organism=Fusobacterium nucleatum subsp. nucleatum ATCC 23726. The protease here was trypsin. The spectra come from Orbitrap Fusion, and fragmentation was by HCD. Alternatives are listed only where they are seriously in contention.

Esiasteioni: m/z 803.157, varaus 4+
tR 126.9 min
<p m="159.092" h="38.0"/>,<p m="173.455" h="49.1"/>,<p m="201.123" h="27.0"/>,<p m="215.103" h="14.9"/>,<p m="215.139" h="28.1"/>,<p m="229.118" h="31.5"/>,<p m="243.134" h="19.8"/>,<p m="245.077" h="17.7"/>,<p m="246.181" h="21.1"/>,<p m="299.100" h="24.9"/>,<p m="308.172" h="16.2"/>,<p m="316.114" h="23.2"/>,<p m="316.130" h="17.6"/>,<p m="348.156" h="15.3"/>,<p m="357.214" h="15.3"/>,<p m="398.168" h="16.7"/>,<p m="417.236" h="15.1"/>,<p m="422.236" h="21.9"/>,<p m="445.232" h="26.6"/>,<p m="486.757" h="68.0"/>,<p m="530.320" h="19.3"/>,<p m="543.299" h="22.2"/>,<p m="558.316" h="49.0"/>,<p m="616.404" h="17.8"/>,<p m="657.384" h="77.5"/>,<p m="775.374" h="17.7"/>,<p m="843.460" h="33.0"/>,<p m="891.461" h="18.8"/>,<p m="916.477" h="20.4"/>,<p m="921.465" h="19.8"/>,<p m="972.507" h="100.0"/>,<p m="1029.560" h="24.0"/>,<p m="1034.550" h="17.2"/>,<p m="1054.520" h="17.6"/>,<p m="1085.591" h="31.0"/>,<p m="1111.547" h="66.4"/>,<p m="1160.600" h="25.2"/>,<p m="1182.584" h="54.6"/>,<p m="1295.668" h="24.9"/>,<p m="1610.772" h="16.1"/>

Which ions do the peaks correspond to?
246.181 [y2]; 616.404 [y5]; 891.461 [y7]; 1054.520 [y8]; 1111.547 [y9]; 1182.584 [y10]; 1295.668 [y11]; 1610.772 [y14]; 308.172 [b3]; 445.232 [b4]; 558.316 [b5]; 657.384 [b6]; 843.460 [b7]; 422.236 [b7(2+)]; 972.507 [b8]; 486.757 [b8(2+)]; 1085.591 [b9]; 543.299 [b9(2+)]; 357.214 [y3-H2O]; 417.236 [a4]; 530.320 [a5]; 201.123 [int EV-CO]; 215.103 [int VD]; 215.139 [int EI-CO]; 229.118 [int EV]; 243.134 [int EI]; 245.077 [int DE]; 316.114 [int DEA]; 316.130 [int WE]; 159.092 [imm W]

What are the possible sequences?
GLHHLVWEIVDNSVDEALAGYC(+57.02)DKIEVK, probability 0.99

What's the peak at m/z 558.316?
The signal at m/z 558.316 is annotated b5: the first 5 residues (GLHHL), charge 1+.

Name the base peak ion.
The peak at m/z 972.507 belongs to b8, i.e. the first 8 residues (GLHHLVWE), charge 1+.

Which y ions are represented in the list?
y2, y5, y7, y8, y9, y10, y11 and y14.

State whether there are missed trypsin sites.
n = 1; after K24.